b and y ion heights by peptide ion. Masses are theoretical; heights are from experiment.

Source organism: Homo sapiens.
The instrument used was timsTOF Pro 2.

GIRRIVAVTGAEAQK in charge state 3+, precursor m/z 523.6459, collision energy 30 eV
275.171 → 12 "y(2)"
346.208 → 9 "y(3)"
348.237 → 1 "b(6)++"
352.682 → 18 "y(7)++"
383.756 → 16 "b(7)++"
433.290 → 16 "b(8)++"
475.251 → 11 "y(4)"
483.814 → 18 "b(9)++"
512.325 → 34 "b(10)++"
546.288 → 7 "y(5)"
547.843 → 39 "b(11)++"
603.310 → 12 "y(6)"
612.365 → 100 "b(12)++"
621.862 → 18 "y(12)++"
647.883 → 48 "b(13)++"
695.468 → 3 "b(6)"
704.357 → 17 "y(7)"
711.912 → 33 "b(14)++"
803.426 → 11 "y(8)"
865.573 → 9 "b(8)"
874.463 → 7 "y(9)"
1023.642 → 8 "b(10)"
1223.722 → 2 "b(12)"
1294.759 → 5 "b(13)"

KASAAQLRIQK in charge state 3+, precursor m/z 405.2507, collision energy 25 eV
275.171 → 47 "y(2)"
287.171 → 61 "b(3)"
413.748 → 95 "b(8)++"
428.772 → 87 "y(7)++"
429.246 → 47 "b(5)"
507.806 → 79 "y(9)++"
543.325 → 83 "y(10)++"
544.357 → 59 "y(4)"
557.304 → 51 "b(6)"
657.441 → 100 "y(5)"
785.499 → 61 "y(6)"
826.489 → 55 "b(8)"
856.536 → 60 "y(7)"
927.573 → 18 "y(8)"
939.573 → 21 "b(9)"

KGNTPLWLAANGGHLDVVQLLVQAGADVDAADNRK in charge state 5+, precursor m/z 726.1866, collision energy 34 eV
401.214 → 41 "b(4)"
417.257 → 100 "y(3)"
537.762 → 92 "y(10)++"
566.273 → 59 "y(11)++"
601.792 → 44 "y(12)++"
603.321 → 29 "y(5)"
611.351 → 59 "b(6)"
665.821 → 47 "y(13)++"
674.358 → 35 "y(6)"
715.355 → 92 "y(14)++"
771.897 → 29 "y(15)++"
789.385 → 25 "y(7)"
797.430 → 56 "b(7)"
823.426 → 58 "b(16)++"
872.960 → 35 "b(17)++"
910.515 → 34 "b(8)"
922.494 → 66 "b(18)++"
942.003 → 90 "y(18)++"
981.552 → 31 "b(9)"
986.524 → 73 "b(19)++"
1003.480 → 29 "y(9)"
1043.066 → 46 "b(20)++"
1131.539 → 34 "y(11)"
1202.576 → 49 "y(12)"